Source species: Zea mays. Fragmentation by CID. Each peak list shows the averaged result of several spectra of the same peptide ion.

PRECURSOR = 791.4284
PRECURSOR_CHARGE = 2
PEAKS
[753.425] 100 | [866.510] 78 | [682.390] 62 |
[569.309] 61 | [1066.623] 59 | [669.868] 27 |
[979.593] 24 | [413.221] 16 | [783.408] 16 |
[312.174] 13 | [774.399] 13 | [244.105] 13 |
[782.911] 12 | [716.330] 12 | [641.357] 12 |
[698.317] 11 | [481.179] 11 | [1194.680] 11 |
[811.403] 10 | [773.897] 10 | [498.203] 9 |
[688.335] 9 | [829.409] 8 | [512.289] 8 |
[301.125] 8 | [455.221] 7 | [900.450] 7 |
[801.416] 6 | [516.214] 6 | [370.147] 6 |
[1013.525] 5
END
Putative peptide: GWGSQSLLALGVTHR
How sure: high, 99%
Chemical formula: C70H112N22O20
Calculated monoisotopic mass: 1580.8423 Da
Bond coverage: 12 of 14
Annotated peaks: [(244.105, "b2"), (301.125, "b3"), (312.174, "y2"), (370.147, "b4-H2O"), (413.221, "y3"), (498.203, "b5-H2O"), (512.289, "y4"), (516.214, "b5"), (569.309, "y5"), (641.357, "y12++"), (669.868, "y13++"), (682.390, "y6"), (688.335, "a7"), (698.317, "b7-H2O"), (716.330, "b7"), (753.425, "y7"), (782.911, "precursor-NH3++"), (783.408, "precursor-NH3++ 13C"), (801.416, "a8"), (811.403, "b8-H2O"), (829.409, "b8"), (866.510, "y8"), (900.450, "b9"), (979.593, "y9"), (1013.525, "b10"), (1066.623, "y10"), (1194.680, "y11")]